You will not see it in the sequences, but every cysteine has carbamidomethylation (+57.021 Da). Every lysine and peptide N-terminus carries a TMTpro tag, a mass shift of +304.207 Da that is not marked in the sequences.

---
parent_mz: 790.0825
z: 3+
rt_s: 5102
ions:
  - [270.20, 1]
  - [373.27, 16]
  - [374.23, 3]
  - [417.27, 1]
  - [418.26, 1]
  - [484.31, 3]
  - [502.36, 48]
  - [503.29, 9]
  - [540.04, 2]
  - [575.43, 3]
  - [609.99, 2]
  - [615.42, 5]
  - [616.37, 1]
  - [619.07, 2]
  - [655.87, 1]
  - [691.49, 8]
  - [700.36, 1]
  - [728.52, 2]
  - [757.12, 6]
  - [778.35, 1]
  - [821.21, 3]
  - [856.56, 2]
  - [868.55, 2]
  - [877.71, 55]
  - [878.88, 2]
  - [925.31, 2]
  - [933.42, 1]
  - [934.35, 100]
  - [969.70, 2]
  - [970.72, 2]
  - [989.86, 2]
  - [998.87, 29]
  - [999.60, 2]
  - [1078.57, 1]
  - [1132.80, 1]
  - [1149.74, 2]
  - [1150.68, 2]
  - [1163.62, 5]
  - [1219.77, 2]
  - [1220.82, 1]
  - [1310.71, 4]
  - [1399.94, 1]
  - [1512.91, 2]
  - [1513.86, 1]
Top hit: INETSDGGASYLQLLEPTR 99%
Modified residues: only the fixed ones | Chemical formula: C96[13C]7H167N25[15N]2O36 | Error: +0.6 ppm | Intensity explained: 91% | Bond coverage: 8 of 18 | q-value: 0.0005 | From protein: Methylmalonyl-CoA epimerase (mce, A0A5P2DTS5) | Residues: 48-66 | Observed mass: 2367.226 Da | Order taken from the database: I1-G8, S10-Y11, P17-R19
Annotation: y3 (373.27), y3 isotope (374.23), y4-H2O (484.31), y4 (502.36), y4 isotope (503.29), b9²⁺ (575.43), b10-H2O²⁺ (609.99), y5 (615.42), y5 isotope (616.37), b11-H2O²⁺ (691.49), y6 (728.52), b12²⁺ (757.12), b13²⁺ (821.21), y7 (856.56), b14-H2O²⁺ (868.55), b14²⁺ (877.71), b15-H2O²⁺ (925.31), b15²⁺ (934.35), y8 (969.70), y8 isotope (970.72), b16²⁺ (998.87), b8 (1078.57), y10 (1219.77), y10 isotope (1220.82), b12 (1512.91), b12 isotope (1513.86)

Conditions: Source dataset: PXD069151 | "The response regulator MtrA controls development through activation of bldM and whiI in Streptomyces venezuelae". The sample under study is from Streptomyces venezuelae. The study asks how the response regulator MtrA controls development in Streptomyces venezuelae, whose deletion mutant is bald on R2YE but sporulates on MYM agar. Wild-type and mtrA deletion strains were grown on MYM or R2YE (without glucose) agar and compared by TMT-multiplexed proteomics. Mycelium from 5-day agar colonies lysed (SDS, French press, boiling), methanol/chloroform precipitated, trypsin digested, TMT16plex (12 channels) labelled, pooled, high-pH reversed-phase fractionated, analysed on Orbitrap Eclipse with RTS. Digestion: trypsin. Instrument and fragmentation method: Orbitrap Eclipse, CID. Fragments were measured at unit resolution, so match them within 0.5 m/z.